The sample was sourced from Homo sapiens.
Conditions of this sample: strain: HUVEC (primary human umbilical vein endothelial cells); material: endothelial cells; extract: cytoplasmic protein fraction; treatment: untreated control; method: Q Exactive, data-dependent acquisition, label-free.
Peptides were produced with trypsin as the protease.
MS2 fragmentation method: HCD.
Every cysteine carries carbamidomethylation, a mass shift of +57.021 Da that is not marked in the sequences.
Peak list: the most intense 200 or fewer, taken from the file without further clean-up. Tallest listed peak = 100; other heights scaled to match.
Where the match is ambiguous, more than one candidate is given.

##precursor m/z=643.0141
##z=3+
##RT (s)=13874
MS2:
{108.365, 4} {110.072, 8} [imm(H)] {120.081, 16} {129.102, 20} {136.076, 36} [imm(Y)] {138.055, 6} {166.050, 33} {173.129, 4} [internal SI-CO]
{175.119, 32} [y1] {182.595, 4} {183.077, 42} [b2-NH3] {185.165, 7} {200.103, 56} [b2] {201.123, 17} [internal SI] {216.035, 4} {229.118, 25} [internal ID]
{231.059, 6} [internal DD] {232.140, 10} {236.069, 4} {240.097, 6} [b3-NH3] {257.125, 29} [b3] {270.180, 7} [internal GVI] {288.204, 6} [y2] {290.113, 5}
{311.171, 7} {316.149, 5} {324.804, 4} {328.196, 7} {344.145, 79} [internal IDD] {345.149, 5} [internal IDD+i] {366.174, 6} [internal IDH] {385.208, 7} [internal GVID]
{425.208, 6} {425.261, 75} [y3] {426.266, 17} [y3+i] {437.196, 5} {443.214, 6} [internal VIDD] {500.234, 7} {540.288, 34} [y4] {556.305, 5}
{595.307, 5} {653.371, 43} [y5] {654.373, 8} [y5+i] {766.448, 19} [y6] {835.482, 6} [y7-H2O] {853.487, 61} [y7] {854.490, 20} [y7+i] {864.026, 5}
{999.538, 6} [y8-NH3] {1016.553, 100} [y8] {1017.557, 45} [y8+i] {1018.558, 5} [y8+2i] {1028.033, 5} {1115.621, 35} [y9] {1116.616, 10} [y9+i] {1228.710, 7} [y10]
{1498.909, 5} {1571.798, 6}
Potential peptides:
  AQGVIDDLVYSIIDHIR, secure
PTMs: none | Monoisotopic mass: 1926.0211 Da | Protein's organism: Homo sapiens | Order not shown by the fragments: A1-Q2, V4-D7